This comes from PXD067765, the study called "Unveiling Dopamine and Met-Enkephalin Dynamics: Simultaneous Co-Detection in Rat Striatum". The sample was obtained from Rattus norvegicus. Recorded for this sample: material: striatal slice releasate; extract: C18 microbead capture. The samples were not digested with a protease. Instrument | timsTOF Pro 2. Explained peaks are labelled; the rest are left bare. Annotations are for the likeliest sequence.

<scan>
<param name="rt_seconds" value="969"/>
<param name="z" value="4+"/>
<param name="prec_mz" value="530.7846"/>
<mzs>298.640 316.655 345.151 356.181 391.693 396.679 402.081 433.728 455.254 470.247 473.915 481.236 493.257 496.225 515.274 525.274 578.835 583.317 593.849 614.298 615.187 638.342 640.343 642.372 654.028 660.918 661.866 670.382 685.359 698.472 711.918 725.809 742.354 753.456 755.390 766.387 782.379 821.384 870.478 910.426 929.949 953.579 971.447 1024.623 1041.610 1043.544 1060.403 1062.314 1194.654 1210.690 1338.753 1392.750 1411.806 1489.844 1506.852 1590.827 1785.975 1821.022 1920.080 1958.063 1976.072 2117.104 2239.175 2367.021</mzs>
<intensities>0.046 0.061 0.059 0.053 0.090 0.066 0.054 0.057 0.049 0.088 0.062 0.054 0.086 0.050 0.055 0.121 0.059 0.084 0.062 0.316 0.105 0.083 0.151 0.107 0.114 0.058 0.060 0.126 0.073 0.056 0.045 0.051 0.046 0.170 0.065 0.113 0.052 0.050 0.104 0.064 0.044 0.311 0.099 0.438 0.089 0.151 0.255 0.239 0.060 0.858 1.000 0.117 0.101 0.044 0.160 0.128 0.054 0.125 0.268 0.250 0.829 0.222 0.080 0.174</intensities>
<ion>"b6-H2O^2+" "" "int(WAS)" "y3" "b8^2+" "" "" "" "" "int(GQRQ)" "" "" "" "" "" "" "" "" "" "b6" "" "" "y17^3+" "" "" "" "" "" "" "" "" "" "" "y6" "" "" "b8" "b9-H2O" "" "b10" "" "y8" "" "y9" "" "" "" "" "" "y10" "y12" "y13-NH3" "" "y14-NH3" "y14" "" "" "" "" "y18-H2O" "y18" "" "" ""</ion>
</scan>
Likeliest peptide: GSGQRQPAGAWASIKRLVTH
Conf.: highly likely
Modified residues: none | Molecular formula: C92H150N32O26 | Calculated monoisotopic mass: 2119.1399 Da | Precursor mass error: -14.4 ppm | Explained intensity: 55% | Bonds covered: 9 of 19 | Protein: A-kinase anchor protein 5 (Akap5, P24587) | Residues: 67-86 | Organism: Rattus norvegicus | Residues whose order the peaks leave open: G1-S2, Q4-Q6, P7-A8, G9-A10, S13-I14, K15-L17, V18-H20